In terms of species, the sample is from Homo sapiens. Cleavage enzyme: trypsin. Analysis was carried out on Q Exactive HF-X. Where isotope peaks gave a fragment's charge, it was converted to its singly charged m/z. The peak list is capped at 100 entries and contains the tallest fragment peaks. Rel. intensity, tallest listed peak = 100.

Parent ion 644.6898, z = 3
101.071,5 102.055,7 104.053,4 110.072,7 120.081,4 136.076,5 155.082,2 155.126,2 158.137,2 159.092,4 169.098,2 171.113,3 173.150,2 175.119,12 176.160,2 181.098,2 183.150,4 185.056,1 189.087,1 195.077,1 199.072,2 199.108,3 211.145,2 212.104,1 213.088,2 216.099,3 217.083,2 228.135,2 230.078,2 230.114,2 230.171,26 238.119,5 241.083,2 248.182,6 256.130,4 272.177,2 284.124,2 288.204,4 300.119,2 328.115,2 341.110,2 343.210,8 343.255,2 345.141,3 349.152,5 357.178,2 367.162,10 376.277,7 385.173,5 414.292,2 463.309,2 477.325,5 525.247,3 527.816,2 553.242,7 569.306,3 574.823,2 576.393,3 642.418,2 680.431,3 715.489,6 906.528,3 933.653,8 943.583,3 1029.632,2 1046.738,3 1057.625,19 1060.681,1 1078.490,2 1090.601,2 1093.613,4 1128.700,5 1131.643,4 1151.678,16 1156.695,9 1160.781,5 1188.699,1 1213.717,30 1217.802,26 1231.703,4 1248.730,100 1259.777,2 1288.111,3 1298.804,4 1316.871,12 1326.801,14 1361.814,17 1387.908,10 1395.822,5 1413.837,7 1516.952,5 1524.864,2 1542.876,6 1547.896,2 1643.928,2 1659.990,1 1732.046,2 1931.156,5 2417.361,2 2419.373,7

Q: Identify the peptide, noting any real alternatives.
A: [Acetyl]-SGPTWLPPK[TMT6plex]QPEPAR
Probability: 99%
Competing matches: n/a

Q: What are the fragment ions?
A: Q immonium 101.071; a(1) 102.055; W immonium 159.092; y(1) 175.119; whole tag 230.171; a(3) 256.130; b(3) 284.124; y(3) 343.210; a(4) 357.178; b(4)-H2O 367.162; b(4) 385.173; y(7)++ 527.816; b(5)-H2O 553.242; y(5) 569.306; internal PPK[TMT6plex]Q 680.431; internal PPK[TMT6plex]QPE 906.528; y(8) 1151.678; y(9)-NH3 1231.703; y(9) 1248.730; y(10) 1361.814; y(11) 1547.896

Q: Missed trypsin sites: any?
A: 1 missed, following K9.

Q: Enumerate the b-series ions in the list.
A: b3 and b4.

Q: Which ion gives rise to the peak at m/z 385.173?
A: The peak at m/z 385.173 is assigned to b(4), which represents the first 4 residues (SGPT), charge 1+.

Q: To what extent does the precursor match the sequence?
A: Error in ppm: +0.4 (calculated m/z 644.6895).